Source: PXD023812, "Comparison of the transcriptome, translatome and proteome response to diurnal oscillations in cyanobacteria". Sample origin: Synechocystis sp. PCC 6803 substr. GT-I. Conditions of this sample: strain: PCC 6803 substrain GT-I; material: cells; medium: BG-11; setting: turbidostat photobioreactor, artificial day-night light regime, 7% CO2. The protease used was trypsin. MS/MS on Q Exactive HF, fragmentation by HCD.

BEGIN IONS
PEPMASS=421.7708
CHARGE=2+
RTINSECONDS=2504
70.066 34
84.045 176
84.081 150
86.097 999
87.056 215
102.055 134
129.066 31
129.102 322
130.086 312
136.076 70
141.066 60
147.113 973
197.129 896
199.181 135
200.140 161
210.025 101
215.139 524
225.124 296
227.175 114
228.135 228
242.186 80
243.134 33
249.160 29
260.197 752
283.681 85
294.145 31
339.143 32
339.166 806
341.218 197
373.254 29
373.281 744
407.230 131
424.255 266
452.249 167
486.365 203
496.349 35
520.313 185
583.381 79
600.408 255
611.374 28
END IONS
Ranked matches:
1) ELNIILK - very high, 99%
PTMs: none | Monoisotopic mass: 841.5273 Da | Precursor mass error: -0.3 ppm | Bonds covered: 5 of 6 | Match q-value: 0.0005 | Neutral mass: 841.527 Da | Stretches of unproven order: E1-L2
Peak assignments: [(147.113, "y1+"), (260.197, "y2+"), (373.281, "y3+"), (486.365, "y4+"), (600.408, "y5+"), (243.134, "b2+"), (129.102, "y1-H2O+"), (130.086, "y1-NH3+"), (242.186, "y2-H2O+"), (583.381, "y5-NH3+"), (225.124, "b2-H2O+"), (339.166, "b3-H2O+"), (452.249, "b4-H2O+"), (102.055, "a1+"), (215.139, "a2+"), (199.181, "internal II-CO"), (200.140, "internal LN-CO"), (227.175, "internal II"), (228.135, "internal LN"), (341.218, "internal LNI"), (84.045, "immonium E-H2O"), (84.081, "immonium K-NH3"), (86.097, "immonium L/I"), (87.056, "immonium N")]